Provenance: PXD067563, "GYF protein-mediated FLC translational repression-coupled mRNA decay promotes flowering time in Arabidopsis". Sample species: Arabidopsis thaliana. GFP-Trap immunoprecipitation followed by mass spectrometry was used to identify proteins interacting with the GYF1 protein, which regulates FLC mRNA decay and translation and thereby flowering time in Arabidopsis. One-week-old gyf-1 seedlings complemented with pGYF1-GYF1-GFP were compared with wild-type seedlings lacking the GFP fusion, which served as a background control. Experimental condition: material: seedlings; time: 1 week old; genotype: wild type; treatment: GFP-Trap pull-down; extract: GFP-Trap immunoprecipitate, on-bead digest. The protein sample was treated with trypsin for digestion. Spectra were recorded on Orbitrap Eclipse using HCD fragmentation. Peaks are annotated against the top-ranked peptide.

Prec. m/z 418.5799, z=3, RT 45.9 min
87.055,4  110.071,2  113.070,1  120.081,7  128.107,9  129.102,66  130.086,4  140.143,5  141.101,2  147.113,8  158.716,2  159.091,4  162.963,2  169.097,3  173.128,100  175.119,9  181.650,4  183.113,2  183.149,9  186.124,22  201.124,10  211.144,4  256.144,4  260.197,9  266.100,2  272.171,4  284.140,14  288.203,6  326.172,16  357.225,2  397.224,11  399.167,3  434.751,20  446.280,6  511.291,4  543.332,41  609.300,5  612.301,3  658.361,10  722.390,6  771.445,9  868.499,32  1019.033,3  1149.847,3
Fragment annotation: y1-H2O 129.102, y1-NH3 130.086, y1 147.113, W immonium 159.091, a2 173.128, b2-H2O 183.113, internal PL-CO 183.149, internal GK 186.124, b2 201.124, internal PL 211.144, internal PW-CO 256.144, y2 260.197, y4++ 272.171, internal PW 284.140, internal PLD 326.172, internal PWL 397.224, internal DPW 399.167, y7++ 434.751, y3 446.280, y4 543.332, y5 658.361, internal PLDPWL 722.390, y6 771.445, y7 868.499
Best candidate: SIGKPLDPWLK [99%]
Mods: none; Molecular formula: C60H96N14O15; Monoisotopic mass: 1252.7180 Da; Precursor mass error: -0.1 ppm; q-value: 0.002; From protein: UDP-glucose 6-dehydrogenase 4 (UGD4, Q9FM01); Residues: 464-474; Protein's organism: Arabidopsis thaliana; Specificity: one end was not made by the enzyme